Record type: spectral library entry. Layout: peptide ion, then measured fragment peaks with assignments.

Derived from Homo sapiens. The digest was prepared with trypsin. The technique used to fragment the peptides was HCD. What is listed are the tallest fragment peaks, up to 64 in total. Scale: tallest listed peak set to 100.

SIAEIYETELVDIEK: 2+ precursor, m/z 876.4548
110.071 , 50
120.080 , 59
129.103 , 20 <y1-H2O>
130.087 , 8 <y1-NH3>
136.075 , 18 <immonium Y>
169.134 , 11
170.813 , 8
171.113 , 9
173.128 , 71 <a2>
197.129 , 11
199.180 , 13
201.087 , 55 <internal AE>
201.123 , 67 <b2>
226.115 , 21
229.117 , 11 <internal DI>
243.136 , 11 <internal EI>
272.160 , 41 <b3>
276.156 , 13 <y2>
284.126 , 12
294.113 , 8
314.170 , 25 <internal IAE>
346.177 , 9
369.215 , 11
373.208 , 15 <a4>
383.192 , 30 <b4-H2O>
389.240 , 8 <y3>
398.219 , 8
401.203 , 76 <b4>
406.198 , 9 <internal EIY>
496.274 , 11 <b5-H2O>
504.267 , 32 <y4>
514.284 , 12 <b5>
568.344 , 12
603.335 , 19 <y5>
605.788 , 9
606.339 , 9
636.282 , 9
662.327 , 39
716.423 , 16 <y6>
768.423 , 9
845.463 , 17 <y7>
946.508 , 32 <y8>
982.557 , 11
997.993 , 12
1075.562 , 44 <y9>
1086.554 , 10
1206.627 , 10
1220.571 , 9
1238.617 , 100 <y10>
1350.644 , 12
1351.693 , 38 <y11>
1480.722 , 12
1551.778 , 15 <y13>
ID confidence: very strong

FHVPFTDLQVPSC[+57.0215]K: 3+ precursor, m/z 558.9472
110.072 , 8 <immonium H>
120.081 , 100 <immonium F>
129.066 , 5
129.102 , 21 <y1-H2O>
130.065 , 11
130.086 , 13 <y1-NH3>
136.076 , 9
147.113 , 28 <y1>
159.092 , 7
171.113 , 12
185.165 , 97
191.119 , 4
199.181 , 11
201.125 , 4
207.113 , 6
213.160 , 25
226.129 , 5
227.176 , 7
231.113 , 4
235.109 , 5
242.152 , 9
244.166 , 6
260.197 , 18
270.182 , 9
276.136 , 8
285.136 , 6 <b2>
307.145 , 5 <y2>
384.205 , 12 <b3>
489.269 , 5
490.263 , 5
491.224 , 23
590.301 , 8 <y5>
592.309 , 5
592.810 , 7 <b10 2+>
593.305 , 10
602.349 , 5
603.344 , 9
666.346 , 7
666.846 , 8
687.357 , 6
701.336 , 5 <y6-NH3>
702.359 , 5
721.870 , 5
722.363 , 6
730.375 , 8
730.870 , 13
739.413 , 5
740.405 , 14
811.448 , 15
812.446 , 18
844.401 , 8 <b7>
981.550 , 8
982.548 , 13
1085.527 , 5
1096.579 , 6
1097.576 , 11
1167.596 , 4 <b10-NH3>
1183.610 , 8
1184.614 , 22 <b10>
1185.609 , 24 <b10 M+1>
1200.552 , 7
1201.559 , 7
1314.626 , 6
1332.692 , 6
ID confidence: very strong